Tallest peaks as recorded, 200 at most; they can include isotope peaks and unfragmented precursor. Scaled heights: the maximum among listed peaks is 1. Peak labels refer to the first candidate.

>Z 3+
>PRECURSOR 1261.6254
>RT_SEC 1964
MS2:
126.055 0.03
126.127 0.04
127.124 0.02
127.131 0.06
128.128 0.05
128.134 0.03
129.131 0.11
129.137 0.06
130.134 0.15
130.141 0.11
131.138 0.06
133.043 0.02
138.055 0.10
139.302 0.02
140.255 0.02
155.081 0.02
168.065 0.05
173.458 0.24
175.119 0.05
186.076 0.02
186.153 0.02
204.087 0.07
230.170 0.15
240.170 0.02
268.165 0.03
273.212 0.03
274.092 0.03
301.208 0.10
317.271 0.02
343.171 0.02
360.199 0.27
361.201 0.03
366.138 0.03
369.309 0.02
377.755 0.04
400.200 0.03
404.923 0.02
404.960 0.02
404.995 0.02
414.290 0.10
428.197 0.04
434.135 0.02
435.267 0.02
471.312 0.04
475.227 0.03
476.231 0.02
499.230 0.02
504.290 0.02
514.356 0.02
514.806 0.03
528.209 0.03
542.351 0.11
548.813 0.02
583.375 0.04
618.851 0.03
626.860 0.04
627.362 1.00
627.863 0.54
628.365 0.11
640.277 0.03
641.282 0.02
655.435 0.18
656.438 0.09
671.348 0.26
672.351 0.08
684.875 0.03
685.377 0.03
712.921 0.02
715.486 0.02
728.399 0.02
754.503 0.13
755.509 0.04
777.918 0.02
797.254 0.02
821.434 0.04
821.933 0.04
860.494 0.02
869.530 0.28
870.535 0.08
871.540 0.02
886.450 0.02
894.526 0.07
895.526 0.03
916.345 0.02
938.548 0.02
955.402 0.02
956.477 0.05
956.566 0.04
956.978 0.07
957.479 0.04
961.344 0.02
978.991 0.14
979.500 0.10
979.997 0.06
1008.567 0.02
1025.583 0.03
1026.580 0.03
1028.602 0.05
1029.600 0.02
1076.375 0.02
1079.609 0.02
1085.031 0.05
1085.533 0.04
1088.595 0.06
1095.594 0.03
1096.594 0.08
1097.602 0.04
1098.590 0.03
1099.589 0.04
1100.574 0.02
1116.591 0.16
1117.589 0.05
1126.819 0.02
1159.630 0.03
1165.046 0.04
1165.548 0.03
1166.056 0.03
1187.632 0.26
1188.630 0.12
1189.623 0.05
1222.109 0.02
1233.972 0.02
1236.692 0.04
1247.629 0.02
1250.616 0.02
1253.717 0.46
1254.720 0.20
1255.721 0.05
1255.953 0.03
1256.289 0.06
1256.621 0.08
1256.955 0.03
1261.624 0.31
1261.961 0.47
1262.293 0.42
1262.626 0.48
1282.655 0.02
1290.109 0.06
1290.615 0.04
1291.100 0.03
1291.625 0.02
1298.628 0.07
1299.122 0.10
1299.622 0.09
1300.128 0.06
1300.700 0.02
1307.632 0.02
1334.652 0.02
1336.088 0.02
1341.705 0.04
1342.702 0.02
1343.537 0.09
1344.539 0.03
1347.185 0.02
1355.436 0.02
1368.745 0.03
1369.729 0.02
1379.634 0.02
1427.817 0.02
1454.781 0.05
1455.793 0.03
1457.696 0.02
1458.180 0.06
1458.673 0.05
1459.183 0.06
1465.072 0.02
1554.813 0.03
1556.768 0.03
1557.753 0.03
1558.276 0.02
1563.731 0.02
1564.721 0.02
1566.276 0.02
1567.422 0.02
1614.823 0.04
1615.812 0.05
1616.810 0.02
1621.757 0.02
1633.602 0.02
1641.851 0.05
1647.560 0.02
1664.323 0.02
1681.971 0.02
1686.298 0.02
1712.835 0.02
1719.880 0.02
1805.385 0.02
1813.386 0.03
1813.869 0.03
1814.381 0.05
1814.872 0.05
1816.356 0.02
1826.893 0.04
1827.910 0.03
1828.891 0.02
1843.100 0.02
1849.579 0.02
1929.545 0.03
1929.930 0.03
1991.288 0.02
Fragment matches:
175.119,y1
360.199,y3
475.227,y4
671.348,y6
1028.602,y7
514.806,y7 2+
1253.717,y9
627.362,y9 2+
1368.745,y10
684.875,y10 2+
1554.813,y11
777.918,y11 2+
1641.851,y12
821.434,y12 2+
978.991,y14 2+
1085.031,y16 2+
1165.046,y17 2+
1298.628,y20 2+
1564.721,y25 2+
301.208,b1
414.290,b2
471.312,b3
542.351,b4
655.435,b5
754.503,b6
869.530,b7
956.566,b8
1116.591,b9
1187.632,b10
1341.705,b12
1454.781,b13
1614.823,b14
1826.893,b16
1556.768,b24 2+
343.171,y3-NH3
1236.692,y9-NH3
618.851,y9-NH3 2+
1290.109,y20-NH3 2+
938.548,b8-H2O
1098.590,b9-H2O
273.212,a1
514.356,a4
1088.595,a9
1159.630,a10
1255.953,parent-NH3 3+
1261.624,parent 3+
155.081,internal PG
268.165,internal PGL
428.197,internal PGLC(cam)
434.135,internal DSC(cam)A
528.209,internal PDWE
583.375,internal PQK(tmt)
640.277,internal PGLC(cam)PD
894.526,internal PQK(tmt)PVD
133.043,Imm-C(cam)
230.170,intact tag
126.127,reporter
127.124,reporter
127.131,reporter
128.128,reporter
128.134,reporter
129.131,reporter
129.137,reporter
130.134,reporter
130.141,reporter
131.138,reporter
361.201,y3 isotope
476.231,y4 isotope
627.863,y9 2+ isotope
628.365,y9 2+ 2nd isotope
641.282,internal PGLC(cam)PD isotope
656.438,b5 isotope
672.351,y6 isotope
685.377,y10 2+ isotope
755.509,b6 isotope
821.933,y12 2+ isotope
870.535,b7 isotope
871.540,b7 2nd isotope
895.526,internal PQK(tmt)PVD isotope
979.500,y14 2+ isotope
979.997,y14 2+ 2nd isotope
1029.600,y7 isotope
1085.533,y16 2+ isotope
1117.589,b9 isotope
1165.548,y17 2+ isotope
1166.056,y17 2+ 2nd isotope
1188.630,b10 isotope
1189.623,b10 2nd isotope
1254.720,y9 isotope
1255.721,y9 2nd isotope
1256.289,parent-NH3 3+ isotope
1256.621,parent-NH3 3+ 2nd isotope
1256.955,parent-NH3 3+ 3rd isotope
1261.961,parent 3+ isotope
1262.293,parent 3+ 2nd isotope
1262.626,parent 3+ 3rd isotope
1290.615,y20-NH3 2+ isotope
1299.122,y20 2+ isotope
1299.622,y20 2+ 2nd isotope
1300.128,y20 2+ 3rd isotope
1342.702,b12 isotope
1455.793,b13 isotope
1827.910,b16 isotope
Best hit: (tmt)-ALGALVDSC(cam)APGLC(cam)PDWESWDPQK(tmt)PVDNAR (prob. 99%)
Modified residues: a TMT 6/10/11-plex tag on the N-terminus, carbamidomethylation on C9, carbamidomethylation on C14 and a TMT 6/10/11-plex tag on K24
Formula: C160[13C]8H258N42[15N]2O51S2
Monoisotopic mass: 3781.8598 Da
Precursor error: -1.4 ppm
Bond coverage: 23 of 29
From protein: Filamin-B (FLNB, O75369)
Location: 170-199
Neutral mass: 3781.854 Da
Order not fixed by the main ion series: P11-G12, P15-D16, W17-E18, P22-Q23, P25-V26, N28-A29

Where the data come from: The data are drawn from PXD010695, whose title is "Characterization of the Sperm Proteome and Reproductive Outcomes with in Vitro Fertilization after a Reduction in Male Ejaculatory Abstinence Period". Source species: Homo sapiens. Sperm proteins digested with trypsin; label-free LC-MS/MS proteomics and analysis of lysine modifications (trimethyl, butyryl, propionyl, malonyl). Recorded for this sample: material: sperm from semen; clinical group: normal. Proteolysis: trypsin. Tandem mass spectra were obtained on Orbitrap Fusion by means of HCD fragmentation.